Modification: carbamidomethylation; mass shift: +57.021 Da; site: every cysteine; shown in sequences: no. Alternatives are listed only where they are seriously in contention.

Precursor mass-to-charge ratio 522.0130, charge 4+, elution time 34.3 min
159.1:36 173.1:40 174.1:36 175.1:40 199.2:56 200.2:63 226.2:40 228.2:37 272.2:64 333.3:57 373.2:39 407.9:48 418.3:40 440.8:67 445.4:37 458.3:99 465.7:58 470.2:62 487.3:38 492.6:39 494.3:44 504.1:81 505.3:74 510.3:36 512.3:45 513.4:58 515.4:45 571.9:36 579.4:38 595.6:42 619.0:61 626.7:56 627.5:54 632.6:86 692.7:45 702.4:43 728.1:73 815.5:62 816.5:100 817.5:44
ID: [Acetyl]-MQSNKAFNLEKQNHTPR (almost certain, 99%)
Mods: acetylation on the N-terminus
Chemical formula: C88H141N29O28S
Mass error: +0.4 ppm
Explained intensity: 21%
Bonds covered: 8 of 16
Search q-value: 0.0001
From protein: Non-POU domain-containing octamer-binding protein (Nono, Q99K48)
Neutral mass: 2084.023 Da
Matched peaks: 175.1 [y1], 272.2 [y2], 373.2 [y3], 510.3 [y4], 595.6 [y15+++], 619.0 [y10++], 692.7 [y11++], 702.4 [b6], 728.1 [y12++]

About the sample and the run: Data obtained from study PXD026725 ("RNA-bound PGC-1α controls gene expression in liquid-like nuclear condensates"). Sample from Mus musculus. The study asks how the C-terminal domain of the transcriptional coactivator PGC-1α binds RNA and assembles protein complexes in muscle cells. Recombinant His-tagged PGC-1α CTD was used to pull down interacting proteins from C2C12 myotube nuclear extracts, with or without RNase treatment, against no-bait controls; TMT proteomics was also performed. Digestion enzyme: trypsin. The fragment scans are low resolution (about ±0.5 m/z).